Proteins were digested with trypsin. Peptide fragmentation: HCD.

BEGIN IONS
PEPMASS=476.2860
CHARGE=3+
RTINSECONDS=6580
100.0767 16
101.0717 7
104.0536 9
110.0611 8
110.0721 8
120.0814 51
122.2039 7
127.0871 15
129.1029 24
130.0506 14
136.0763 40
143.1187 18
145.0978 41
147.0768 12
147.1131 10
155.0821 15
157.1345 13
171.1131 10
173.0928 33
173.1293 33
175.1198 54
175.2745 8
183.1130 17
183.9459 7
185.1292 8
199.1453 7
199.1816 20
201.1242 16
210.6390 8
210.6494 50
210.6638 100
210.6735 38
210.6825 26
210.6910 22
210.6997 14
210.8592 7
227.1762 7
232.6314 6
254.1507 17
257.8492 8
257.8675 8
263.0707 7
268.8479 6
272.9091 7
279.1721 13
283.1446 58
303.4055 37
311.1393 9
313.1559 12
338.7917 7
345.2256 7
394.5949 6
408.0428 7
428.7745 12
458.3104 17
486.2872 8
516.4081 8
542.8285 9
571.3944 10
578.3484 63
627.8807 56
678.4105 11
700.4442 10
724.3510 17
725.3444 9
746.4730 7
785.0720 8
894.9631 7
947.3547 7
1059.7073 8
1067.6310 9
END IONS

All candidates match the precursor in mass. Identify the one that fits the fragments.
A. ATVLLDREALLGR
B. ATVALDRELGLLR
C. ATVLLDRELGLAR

Choice B (ATVALDRELGLLR). Number of matched b and y ions: 7 for A, 11 for B and 5 for C.

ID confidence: 0.99
Ion assignments: {"145.0978": "a2", "155.0821": "b2-H2O", "173.0928": "b2", "175.1198": "y1", "254.1507": "b3-H2O", "428.7745": "y7 2+", "458.3104": "y4", "486.2872": "y8 2+", "542.8285": "y9 2+", "571.3944": "y5", "578.3484": "y10 2+", "627.8807": "y11 2+", "678.4105": "y12 2+", "700.4442": "y6", "1067.6310": "y9-NH3"}